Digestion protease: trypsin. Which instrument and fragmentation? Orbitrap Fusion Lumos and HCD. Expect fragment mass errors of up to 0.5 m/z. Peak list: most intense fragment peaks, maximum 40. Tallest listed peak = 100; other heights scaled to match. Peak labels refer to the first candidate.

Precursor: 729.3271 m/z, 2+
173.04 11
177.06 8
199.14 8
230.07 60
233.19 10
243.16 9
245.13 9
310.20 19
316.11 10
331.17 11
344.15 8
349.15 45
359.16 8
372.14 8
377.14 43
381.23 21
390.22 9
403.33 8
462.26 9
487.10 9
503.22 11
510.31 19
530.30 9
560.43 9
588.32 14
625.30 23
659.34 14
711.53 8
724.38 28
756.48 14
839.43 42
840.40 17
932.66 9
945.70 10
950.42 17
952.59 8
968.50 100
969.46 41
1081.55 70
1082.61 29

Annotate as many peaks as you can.
310.20 is y_2 +YK, 381.23 is y_3 +A, 510.31 is y_4 +E, 625.30 is y_5 +D, 724.38 is y_6 +V, 839.43 is y_7 +D, 968.50 is y_8 +E, 1081.55 is y_9 +I, 173.04 is b_2 +DG, 230.07 is b_3 +G, 377.14 is b_4 +F, 950.42 is y_8-H2O, 359.16 is b_4-H2O, 349.15 is a_4, 462.26 is a_5, 840.40 is y_7 isotope, 969.46 is y_8 isotope, 1082.61 is y_9 isotope

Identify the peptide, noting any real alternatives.
DGGFIEDVDEAYK
Confidence: confident, 99%
Alternatives: none in contention

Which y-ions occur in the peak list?
y2, y3, y4, y5, y6, y7, y8 and y9.

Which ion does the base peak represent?
m/z 968.50 is due to y_8, that is, the last 8 residues (EDVDEAYK), charge 1+.

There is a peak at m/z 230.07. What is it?
The peak at m/z 230.07 is assigned to b_3, which represents the first 3 residues (DGG), charge 1+.

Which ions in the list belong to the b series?
b2, b3 and b4.